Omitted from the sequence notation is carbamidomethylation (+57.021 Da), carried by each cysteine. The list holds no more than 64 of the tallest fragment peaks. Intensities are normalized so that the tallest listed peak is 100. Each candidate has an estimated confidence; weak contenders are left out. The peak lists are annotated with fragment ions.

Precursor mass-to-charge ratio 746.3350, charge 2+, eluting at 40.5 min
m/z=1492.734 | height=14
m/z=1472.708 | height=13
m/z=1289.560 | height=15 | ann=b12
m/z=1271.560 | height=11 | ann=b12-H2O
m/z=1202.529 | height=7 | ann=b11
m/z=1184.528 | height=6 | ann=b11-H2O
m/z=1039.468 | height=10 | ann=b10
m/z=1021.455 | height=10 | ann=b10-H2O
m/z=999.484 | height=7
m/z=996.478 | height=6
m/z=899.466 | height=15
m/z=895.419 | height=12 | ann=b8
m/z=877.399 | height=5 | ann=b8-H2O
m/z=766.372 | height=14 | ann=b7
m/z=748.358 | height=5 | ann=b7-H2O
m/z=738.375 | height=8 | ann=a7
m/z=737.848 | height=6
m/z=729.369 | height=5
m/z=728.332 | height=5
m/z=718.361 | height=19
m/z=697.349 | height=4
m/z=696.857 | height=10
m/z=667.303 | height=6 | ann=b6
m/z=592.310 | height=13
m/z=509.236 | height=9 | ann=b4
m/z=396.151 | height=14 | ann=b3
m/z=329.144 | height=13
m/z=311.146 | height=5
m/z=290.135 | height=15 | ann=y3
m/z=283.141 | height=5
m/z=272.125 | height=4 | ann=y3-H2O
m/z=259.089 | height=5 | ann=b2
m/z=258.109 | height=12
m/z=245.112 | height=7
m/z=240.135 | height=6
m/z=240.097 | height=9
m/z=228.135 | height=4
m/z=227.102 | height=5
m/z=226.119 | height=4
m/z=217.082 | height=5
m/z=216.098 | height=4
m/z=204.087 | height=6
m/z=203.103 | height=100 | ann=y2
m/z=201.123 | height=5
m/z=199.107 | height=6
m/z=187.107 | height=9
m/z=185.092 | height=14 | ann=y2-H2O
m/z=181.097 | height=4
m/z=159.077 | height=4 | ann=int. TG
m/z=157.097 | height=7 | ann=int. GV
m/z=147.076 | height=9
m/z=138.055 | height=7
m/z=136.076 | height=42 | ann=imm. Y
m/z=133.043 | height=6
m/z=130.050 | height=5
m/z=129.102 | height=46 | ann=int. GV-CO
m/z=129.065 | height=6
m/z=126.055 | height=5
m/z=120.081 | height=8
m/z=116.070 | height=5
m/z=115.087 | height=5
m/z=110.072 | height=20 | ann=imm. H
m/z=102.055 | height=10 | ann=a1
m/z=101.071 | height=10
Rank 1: EEHITGVEGSYSPS (confident, 99%)
Formula: C63H94N16O26 | Calculated mass: 1490.6525 Da | Mass error: +2.0 ppm | Explained intensity: 58% | Cleavages seen: 9 of 13 | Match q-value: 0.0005 | Organism: Mus musculus | Measured neutral mass: 1490.655 Da

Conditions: Organism of origin: Mus musculus. Measurement was carried out with no protease digestion. The instrument was Q Exactive.